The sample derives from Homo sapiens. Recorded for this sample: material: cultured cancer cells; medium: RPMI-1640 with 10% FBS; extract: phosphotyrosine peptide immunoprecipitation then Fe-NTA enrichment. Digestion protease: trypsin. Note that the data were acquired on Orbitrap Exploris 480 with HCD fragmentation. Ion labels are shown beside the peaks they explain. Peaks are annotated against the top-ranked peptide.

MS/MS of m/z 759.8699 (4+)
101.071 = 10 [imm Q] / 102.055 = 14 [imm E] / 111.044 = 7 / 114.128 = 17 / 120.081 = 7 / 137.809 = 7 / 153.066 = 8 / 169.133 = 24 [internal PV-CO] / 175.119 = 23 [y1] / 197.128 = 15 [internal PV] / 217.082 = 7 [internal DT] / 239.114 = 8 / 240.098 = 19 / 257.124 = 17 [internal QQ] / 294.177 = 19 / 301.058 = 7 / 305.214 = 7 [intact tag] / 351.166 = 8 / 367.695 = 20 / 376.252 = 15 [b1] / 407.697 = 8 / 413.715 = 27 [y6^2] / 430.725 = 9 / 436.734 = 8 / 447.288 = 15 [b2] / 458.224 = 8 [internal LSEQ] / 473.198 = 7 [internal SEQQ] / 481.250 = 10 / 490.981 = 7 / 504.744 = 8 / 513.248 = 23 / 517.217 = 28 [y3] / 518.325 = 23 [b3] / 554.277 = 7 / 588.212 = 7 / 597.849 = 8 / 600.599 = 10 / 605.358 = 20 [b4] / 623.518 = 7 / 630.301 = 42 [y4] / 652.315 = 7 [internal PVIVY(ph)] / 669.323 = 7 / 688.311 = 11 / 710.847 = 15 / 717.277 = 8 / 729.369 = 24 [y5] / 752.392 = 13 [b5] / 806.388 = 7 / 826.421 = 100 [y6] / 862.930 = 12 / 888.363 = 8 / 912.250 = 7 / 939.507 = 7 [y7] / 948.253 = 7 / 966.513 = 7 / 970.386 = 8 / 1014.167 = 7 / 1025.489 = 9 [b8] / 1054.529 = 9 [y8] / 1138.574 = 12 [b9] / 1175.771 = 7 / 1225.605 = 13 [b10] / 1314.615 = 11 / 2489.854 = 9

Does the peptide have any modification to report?
Yes, specifically a TMTpro tag on the N-terminus, oxidation on M5 and phosphorylation on Y24.

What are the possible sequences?
(tmtpro)-AAASM(ox)GDTLSEQQLGDSDIPVIVY(ph)R
Estimated confidence: firm